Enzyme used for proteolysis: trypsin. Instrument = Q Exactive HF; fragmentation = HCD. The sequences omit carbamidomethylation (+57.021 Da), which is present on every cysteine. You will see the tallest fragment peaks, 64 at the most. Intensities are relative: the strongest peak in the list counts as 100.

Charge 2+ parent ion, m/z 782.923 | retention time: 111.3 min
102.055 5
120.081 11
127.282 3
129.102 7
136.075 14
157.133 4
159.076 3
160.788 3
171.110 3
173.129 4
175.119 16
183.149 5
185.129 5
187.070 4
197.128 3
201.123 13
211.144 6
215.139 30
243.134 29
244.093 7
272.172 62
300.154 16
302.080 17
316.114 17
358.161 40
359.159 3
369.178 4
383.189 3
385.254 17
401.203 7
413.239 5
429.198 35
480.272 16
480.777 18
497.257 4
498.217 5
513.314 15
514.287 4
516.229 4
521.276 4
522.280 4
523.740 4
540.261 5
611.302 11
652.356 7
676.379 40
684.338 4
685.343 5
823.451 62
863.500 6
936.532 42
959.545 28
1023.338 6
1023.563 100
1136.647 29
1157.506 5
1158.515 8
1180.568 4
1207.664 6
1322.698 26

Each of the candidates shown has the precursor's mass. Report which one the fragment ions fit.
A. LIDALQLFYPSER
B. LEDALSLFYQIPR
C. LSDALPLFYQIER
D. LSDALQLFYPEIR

Choose B, LEDALSLFYQIPR. The number of matched b and y ions is 2 for A, 13 for B, 2 for C and 2 for D.

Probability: 0.99
Ion assignments: 1023.56 -> y8+, 823.45 -> y6+, 272.17 -> y2+, 936.53 -> y7+, 676.38 -> y5+, 358.16 -> b3+, 429.20 -> b4+, 215.14 -> a2+, 1136.65 -> y9+, 243.13 -> b2+, 1322.70 -> y11+, 385.25 -> y3+, 316.11 -> int(EDA), 175.12 -> y1+, 300.15 -> int(DAL), 513.31 -> y4+, 136.08 -> immonium Y, 201.12 -> int(LS), 611.30 -> b6-H2O+, 120.08 -> immonium F, 401.20 -> a4+, 211.14 -> int(IP), 183.15 -> int(IP-CO), 102.06 -> immonium E, 185.13 -> int(AL), 157.13 -> int(AL-CO), 173.13 -> int(LS-CO), 187.07 -> int(DA), 159.08 -> int(DA-CO)